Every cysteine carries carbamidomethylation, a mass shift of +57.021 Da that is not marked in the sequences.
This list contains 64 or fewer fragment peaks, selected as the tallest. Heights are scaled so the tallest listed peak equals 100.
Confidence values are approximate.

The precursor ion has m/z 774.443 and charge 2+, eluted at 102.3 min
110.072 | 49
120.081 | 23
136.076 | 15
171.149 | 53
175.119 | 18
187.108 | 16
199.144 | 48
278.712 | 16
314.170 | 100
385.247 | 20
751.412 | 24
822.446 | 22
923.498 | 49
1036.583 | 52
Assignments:
175.119  y1
751.412  y7
822.446  y8
923.498  y9
1036.583  y10
199.144  b2
314.170  b3
171.149  a2
187.108  internal SV
385.247  internal VLTA
136.076  Y immonium
Potential peptides:
#1 VVDVVLTAAYSVVGR, probability 99%
Calculated monoisotopic mass: 1546.8719 Da; Explained intensity: 83%; Cleavages seen: 7 of 14; Neutral mass: 1546.871 Da

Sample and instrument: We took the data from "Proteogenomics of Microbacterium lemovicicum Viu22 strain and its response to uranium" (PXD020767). The material is from Microbacterium sp. LEw-1055. The sample: strain: Viu22. Proteolytic enzyme: trypsin. What were the spectra measured on? Q Exactive HF.